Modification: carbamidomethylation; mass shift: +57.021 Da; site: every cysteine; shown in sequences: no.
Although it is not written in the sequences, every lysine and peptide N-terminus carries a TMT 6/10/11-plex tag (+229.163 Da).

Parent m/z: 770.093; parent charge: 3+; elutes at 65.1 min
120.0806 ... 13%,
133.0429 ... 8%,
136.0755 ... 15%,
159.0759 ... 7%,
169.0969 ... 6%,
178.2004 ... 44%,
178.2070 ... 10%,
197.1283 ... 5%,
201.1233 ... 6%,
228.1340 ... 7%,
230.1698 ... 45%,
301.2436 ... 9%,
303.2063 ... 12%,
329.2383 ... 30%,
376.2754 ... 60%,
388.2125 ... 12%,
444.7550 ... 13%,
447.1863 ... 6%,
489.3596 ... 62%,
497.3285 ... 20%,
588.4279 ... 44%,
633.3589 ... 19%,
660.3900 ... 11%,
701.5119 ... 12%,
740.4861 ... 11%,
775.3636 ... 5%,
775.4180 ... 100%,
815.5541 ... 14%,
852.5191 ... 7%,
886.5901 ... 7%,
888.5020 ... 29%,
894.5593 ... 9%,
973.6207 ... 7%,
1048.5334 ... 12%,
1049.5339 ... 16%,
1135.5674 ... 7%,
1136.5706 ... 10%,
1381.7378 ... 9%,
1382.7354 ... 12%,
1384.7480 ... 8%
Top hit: VPAYDLCSAESANLVLK
Posterior probability: 0.99
Modifications: only the fixed ones
Calculated monoisotopic mass: 2307.2550 Da
Intensity explained: 70%
Bond coverage: 14 of 16
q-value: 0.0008
Source protein: von Willebrand factor A domain-containing protein 5A (Vwa5a, Q99KC8)
Organism: Mus musculus
Measured neutral mass: 2307.257 Da
Fragment assignments: 775.42 = b5; 489.36 = y2; 376.28 = y1; 230.17 = tag ion; 588.43 = y3; 329.24 = b1; 888.50 = b6; 497.33 = b3; 136.08 = imm(Y); 815.55 = y5; 701.51 = y4; 1048.53 = b7; 660.39 = b4; 301.24 = a1; 133.04 = imm(C(cam)); 159.08 = SA internal; 228.13 = NL internal; 973.62 = y7; 886.59 = y6; 1135.57 = b8; 169.10 = PA internal; 447.19 = PAYD internal

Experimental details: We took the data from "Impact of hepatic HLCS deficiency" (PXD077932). The biological material was derived from Mus musculus. Sample details: run type: fraction series; material: liver; genotype: Hlcs floxed; time: 24 h fasted; tmt mix: eGFP-injected control and iCre-injected Hlcs liver knockout; fraction: 7. Protease for the digest: trypsin. Spectra from Orbitrap Fusion Lumos, fragmentation method HCD.